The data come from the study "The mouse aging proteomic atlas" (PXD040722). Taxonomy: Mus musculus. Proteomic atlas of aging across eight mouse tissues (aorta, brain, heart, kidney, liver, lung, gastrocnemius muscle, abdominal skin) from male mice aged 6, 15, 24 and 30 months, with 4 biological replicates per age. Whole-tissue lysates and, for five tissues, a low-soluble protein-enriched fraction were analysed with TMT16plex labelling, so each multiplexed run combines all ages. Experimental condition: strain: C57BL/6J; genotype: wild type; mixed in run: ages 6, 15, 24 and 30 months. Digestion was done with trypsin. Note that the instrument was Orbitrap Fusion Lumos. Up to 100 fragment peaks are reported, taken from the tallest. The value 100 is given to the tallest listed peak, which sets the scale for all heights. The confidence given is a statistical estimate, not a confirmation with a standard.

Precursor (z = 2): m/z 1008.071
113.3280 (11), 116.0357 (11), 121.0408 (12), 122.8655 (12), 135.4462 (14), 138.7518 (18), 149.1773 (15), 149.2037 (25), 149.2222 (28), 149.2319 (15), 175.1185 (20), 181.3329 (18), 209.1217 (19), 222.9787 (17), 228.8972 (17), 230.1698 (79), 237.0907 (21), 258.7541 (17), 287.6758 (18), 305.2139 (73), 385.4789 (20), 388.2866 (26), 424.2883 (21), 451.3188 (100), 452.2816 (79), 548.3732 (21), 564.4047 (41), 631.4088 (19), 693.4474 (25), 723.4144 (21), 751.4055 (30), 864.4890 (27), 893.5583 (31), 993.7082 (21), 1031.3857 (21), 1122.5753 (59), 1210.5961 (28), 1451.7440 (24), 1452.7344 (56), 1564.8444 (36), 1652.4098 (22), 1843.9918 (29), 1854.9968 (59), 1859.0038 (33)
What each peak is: 451.3188 y1 +K(+304.21), 564.4047 y2 +L, 693.4474 y3 +E, 893.5583 y5 +SL, 452.2816 b1 +(+304.21)-F, 751.4055 b5, 864.4890 b6 +L, 1122.5753 b8 +EE, 1451.7440 b11 +SLE, 424.2883 a1, 723.4144 a5, 305.2139 intact tag
Best candidate: (+304.21)-FGGGQLEESLELK(+304.21) (very strong, 99%)
Modified residues: a TMTpro tag on the N-terminus and a TMTpro tag on K13
Chemical formula: C78[13C]14H149N17[15N]4O28
Calculated mass: 2014.1232 Da
Explained intensity: 40%
Bonds covered: 7 of 12
Source protein: Methionine--tRNA ligase, cytoplasmic (Mars1, E9QB02)
Location: 819-831
Species: Mus musculus
Precursor neutral mass: 2014.127 Da
Order taken from the database: G2-Q5, S9-L10